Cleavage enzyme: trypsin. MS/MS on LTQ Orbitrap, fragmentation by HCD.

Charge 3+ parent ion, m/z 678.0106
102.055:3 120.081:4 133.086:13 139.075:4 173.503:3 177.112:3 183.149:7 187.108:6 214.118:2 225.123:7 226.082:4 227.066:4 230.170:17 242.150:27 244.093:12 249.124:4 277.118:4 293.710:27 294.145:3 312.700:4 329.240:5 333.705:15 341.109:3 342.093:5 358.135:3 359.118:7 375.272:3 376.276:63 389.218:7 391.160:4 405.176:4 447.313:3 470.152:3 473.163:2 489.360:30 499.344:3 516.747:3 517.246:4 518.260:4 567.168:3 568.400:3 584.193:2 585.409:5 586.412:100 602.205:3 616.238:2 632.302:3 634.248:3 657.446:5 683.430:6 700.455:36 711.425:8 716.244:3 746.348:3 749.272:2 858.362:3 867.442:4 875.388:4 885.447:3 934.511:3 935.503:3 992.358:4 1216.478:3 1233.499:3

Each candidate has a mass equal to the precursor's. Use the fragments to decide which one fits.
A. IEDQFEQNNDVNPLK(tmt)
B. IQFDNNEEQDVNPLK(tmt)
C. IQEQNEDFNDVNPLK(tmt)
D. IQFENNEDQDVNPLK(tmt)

(D)

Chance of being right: 99%
Peak annotations: {"imm E": 102.055, "imm F": 120.081, "internal-VN": 214.118, "b2-NH3": 225.123, "internal-EN-H2O": 226.082, "cleaved tag": 230.170, "b2": 242.150, "internal-EN": 244.093, "internal-FE-CO": 249.124, "internal-FE": 277.118, "y3++": 293.710, "internal-NED-H2O": 341.109, "internal-ENN": 358.135, "internal-NED": 359.118, "y1": 376.276, "b3": 389.218, "internal-FEN": 391.160, "internal-QFE": 405.176, "internal-NNED": 473.163, "y2": 489.360, "b4": 518.260, "y3-H2O": 568.400, "y3": 586.412, "b5": 632.302, "y4-NH3": 683.430, "y4": 700.455, "b6": 746.348, "b7-NH3": 858.362, "b7": 875.388, "b10-NH3": 1216.478, "b10": 1233.499}